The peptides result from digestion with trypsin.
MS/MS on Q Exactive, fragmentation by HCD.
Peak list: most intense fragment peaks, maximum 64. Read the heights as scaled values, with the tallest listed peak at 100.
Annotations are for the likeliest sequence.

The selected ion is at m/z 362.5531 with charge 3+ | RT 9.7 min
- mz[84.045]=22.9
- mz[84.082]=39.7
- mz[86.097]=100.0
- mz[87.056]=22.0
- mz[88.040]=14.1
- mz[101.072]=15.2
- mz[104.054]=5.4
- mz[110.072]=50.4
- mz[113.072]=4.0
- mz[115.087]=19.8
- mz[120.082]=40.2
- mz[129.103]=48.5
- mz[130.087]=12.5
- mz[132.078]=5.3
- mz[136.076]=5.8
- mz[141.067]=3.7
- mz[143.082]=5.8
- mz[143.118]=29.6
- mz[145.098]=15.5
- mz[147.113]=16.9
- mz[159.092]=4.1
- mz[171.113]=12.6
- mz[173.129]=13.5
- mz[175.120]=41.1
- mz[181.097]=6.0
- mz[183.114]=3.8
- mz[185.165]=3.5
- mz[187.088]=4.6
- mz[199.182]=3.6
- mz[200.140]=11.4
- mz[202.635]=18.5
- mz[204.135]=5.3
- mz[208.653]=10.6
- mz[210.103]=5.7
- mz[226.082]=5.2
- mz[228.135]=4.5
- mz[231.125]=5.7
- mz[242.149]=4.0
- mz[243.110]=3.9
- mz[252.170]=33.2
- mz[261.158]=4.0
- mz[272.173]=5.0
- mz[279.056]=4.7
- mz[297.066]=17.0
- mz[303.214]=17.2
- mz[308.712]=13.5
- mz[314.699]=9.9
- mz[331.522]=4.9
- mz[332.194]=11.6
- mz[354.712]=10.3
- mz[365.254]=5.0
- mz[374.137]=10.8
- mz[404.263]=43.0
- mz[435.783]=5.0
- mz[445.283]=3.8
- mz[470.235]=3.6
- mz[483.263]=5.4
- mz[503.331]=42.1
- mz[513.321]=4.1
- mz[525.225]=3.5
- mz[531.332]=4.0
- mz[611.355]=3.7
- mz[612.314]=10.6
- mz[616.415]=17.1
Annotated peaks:
84.05: immonium Q-NH3
84.08: immonium K-NH3
86.10: immonium L/I
87.06: a1
101.07: immonium Q
175.12: y1
202.64: y3 2+
226.08: b2-NH3
243.11: b2
252.17: y4 2+
303.21: y2
308.71: y5 2+
365.25: y6 2+
404.26: y3
470.24: b4
503.33: y4
616.42: y5
Top candidate: NQNLLVTKR - 99%
PTMs: none
Molecular formula: C46H84N16O14
Monoisotopic mass: 1084.6353 Da
Share of listed intensity explained: 47%
Neutral mass: 1084.637 Da